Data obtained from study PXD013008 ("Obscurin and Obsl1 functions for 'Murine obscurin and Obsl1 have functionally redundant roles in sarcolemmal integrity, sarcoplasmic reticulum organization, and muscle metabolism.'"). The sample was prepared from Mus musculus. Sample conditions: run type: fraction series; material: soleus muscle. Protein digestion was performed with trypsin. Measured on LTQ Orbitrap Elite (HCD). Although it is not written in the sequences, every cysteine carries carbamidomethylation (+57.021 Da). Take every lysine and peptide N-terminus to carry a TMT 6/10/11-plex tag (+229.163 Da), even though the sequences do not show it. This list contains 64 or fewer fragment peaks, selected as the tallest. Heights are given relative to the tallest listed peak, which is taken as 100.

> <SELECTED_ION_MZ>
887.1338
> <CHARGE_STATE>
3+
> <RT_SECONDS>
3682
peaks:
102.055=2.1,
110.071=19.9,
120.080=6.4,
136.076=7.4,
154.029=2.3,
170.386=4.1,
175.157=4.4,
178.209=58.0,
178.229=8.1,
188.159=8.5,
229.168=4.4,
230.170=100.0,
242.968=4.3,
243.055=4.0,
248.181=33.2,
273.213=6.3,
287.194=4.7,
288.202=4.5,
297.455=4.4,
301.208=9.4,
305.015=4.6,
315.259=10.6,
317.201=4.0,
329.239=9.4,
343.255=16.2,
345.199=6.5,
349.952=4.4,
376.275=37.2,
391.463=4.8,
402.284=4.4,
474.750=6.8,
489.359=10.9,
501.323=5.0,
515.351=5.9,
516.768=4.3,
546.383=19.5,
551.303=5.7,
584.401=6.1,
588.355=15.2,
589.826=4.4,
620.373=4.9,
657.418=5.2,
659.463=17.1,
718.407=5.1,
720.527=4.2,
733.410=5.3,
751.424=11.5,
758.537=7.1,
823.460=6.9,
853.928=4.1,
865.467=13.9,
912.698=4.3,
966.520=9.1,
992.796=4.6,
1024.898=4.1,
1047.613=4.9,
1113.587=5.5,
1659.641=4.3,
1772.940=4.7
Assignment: LTGSYNTM(ox)VGNNEGSMVLGLK, probability 0.60; or LTGSYNTMVGNNEGSM(ox)VLGLK, probability 0.35
Source protein: Sorting and assembly machinery component 50 homolog (Samm50, Q8BGH2)
Location: 128-148
Species: Mus musculus
Measured neutral mass: 2658.380 Da
Assigned peaks (best match): tag ion at 230.170; y1 at 376.275; y3 at 546.383; y4 at 659.463; b1 at 343.255; b4 at 588.355; b6 at 865.467; b5 at 751.424; y2 at 489.359; a1 at 315.259; b7 at 966.520; Imm-Y at 136.076; y5 at 758.537; b5-H2O at 733.410; b3 at 501.323; Imm-E at 102.055